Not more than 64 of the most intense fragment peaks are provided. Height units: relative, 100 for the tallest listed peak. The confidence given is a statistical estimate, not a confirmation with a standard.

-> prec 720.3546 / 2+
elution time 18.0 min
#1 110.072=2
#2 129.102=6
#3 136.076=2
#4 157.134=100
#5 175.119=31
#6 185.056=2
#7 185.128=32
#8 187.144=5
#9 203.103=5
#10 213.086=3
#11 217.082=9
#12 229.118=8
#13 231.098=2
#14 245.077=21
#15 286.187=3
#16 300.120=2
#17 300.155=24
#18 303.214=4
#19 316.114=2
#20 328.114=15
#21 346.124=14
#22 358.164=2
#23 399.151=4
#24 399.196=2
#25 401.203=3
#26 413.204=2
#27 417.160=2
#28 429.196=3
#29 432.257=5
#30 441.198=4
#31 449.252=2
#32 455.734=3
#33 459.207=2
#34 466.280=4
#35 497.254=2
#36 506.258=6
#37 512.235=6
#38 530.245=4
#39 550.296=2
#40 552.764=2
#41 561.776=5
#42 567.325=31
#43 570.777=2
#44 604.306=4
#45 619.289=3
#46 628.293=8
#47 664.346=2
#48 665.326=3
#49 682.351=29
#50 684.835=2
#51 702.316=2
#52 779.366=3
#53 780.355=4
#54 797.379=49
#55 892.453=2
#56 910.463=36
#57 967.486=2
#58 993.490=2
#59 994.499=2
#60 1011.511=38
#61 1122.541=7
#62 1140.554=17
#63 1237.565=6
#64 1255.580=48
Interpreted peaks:
| m/z | ion |
|---|---|
| 175.119 | y1 |
| 303.214 | y2 |
| 466.280 | y3 |
| 567.325 | y4 |
| 682.351 | y5 |
| 797.379 | y6 |
| 399.196 | y6++ |
| 910.463 | y7 |
| 455.734 | y7++ |
| 1011.511 | y8 |
| 506.258 | y8++ |
| 1140.554 | y9 |
| 570.777 | y9++ |
| 1255.580 | y10 |
| 628.293 | y10++ |
| 684.835 | y11++ |
| 185.128 | b2 |
| 300.155 | b3 |
| 429.196 | b4 |
| 530.245 | b5 |
| 286.187 | y2-NH3 |
| 449.252 | y3-NH3 |
| 550.296 | y4-NH3 |
| 664.346 | y5-H2O |
| 665.326 | y5-NH3 |
| 779.366 | y6-H2O |
| 780.355 | y6-NH3 |
| 892.453 | y7-H2O |
| 993.490 | y8-H2O |
| 497.254 | y8-H2O++ |
| 1122.541 | y9-H2O |
| 561.776 | y9-H2O++ |
| 1237.565 | y10-H2O |
| 619.289 | y10-H2O++ |
| 512.235 | b5-H2O |
| 157.134 | a2 |
| 401.203 | a4 |
| 203.103 | internal-ET-CO |
| 213.086 | internal-ET-H2O |
| 217.082 | internal-DT |
| 229.118 | internal-ID |
| 231.098 | internal-ET |
| 245.077 | internal-DE |
| 328.114 | internal-DET-H2O |
| 346.124 | internal-DET |
| 358.164 | internal-IDE |
| 459.207 | internal-IDET |
| 136.076 | immonium Y |
| 994.499 | y8-H2O isotope |
Best hit: AIDETIDDTYKR (prob. 99%)
Modifications: none; Formula: C61H98N16O24; Monoisotopic mass: 1438.6940 Da; Explained intensity: 93%; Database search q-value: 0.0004; Precursor neutral mass: 1438.695 Da

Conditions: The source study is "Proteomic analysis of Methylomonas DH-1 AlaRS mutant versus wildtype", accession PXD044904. The sample comes from Methylomonas sp. Experimental condition: strain: DH-1; material: cells; medium: nitrate mineral salts medium with 20% methane. The enzyme used for digestion was trypsin. MS instrument: Q Exactive Plus | fragmentation: HCD.